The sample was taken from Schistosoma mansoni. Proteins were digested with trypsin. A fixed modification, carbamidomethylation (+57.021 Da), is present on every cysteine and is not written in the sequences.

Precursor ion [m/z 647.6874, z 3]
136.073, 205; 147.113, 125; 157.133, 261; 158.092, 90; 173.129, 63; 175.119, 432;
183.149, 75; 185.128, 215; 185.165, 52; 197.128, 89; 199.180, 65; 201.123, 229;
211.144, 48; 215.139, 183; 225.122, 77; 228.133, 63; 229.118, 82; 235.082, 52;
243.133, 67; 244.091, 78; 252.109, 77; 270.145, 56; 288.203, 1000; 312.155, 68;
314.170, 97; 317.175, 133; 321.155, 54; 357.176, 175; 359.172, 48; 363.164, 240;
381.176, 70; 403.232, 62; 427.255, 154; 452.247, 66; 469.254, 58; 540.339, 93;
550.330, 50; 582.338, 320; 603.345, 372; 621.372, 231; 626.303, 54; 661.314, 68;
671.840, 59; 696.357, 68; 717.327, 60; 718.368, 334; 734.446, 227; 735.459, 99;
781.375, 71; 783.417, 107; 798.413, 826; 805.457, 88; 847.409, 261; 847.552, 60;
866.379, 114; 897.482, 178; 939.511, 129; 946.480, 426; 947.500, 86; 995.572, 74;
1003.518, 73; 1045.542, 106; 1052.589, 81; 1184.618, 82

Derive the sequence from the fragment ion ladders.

A precursor at m/z 647.6874 with charge 3+ means a neutral mass of 1940.040 Da.

y series from the C-terminal end, starting value H2O + H+ (19.018):
y1 175.119: +156.101 = R
y2 288.203: +113.084 = L/I
y3 403.232: +115.029 = D
y5 603.345: +200.113 = possibly L/I + S, or T + V
y6 718.368: +115.023 = D
y7 847.409: +129.041 = E
y8 946.480: +99.071 = V
y9 1045.542: +99.062 = V
Interval from the last y ion to the full peptide (MH+): 895.51 = a gap, left open

In the b series, reading runs from the N-terminus and begins at a proton (1.007):
b2 185.128: +184.121 = possibly A + L/I
b3 314.170: +129.042 = E
b4 427.255: +113.085 = L/I
b5 540.339: +113.084 = L/I
b7 783.417: +243.078 = possibly D + Q, or E + N
b9 995.572: +212.155 = possibly L/I + V

b 783.417 plus y 1045.542 differs from the neutral mass plus two protons by 113.10 = L/I

Combined: [gap 184.121]ELL[gap 243.078]LVVED[gap 200.113]DLR. These steps give only the mass of each gap. L is written for L/I.

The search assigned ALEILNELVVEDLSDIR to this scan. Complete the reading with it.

- AL: calculated 184.121, observed 184.121
- NE: calculated 243.086, observed 243.078
- LS: calculated 200.116, observed 200.113
Peptide mass: 1940.047 Da (calculated).

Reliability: 99%
Peak labels:
157.13 → a2
158.09 → y1-NH3
173.13 → internal LS-CO
175.12 → y1
185.13 → b2
201.12 → internal LS
215.14 → internal LE-CO
225.12 → internal LE-H2O
228.13 → internal LN
229.12 → internal VE
243.13 → internal LE
244.09 → internal NE
288.20 → y2
314.17 → b3
357.18 → internal LNE
403.23 → y3
427.26 → b4
540.34 → b5
603.35 → y5
718.37 → y6
783.42 → b7
847.41 → y7
946.48 → y8
995.57 → b9
1045.54 → y9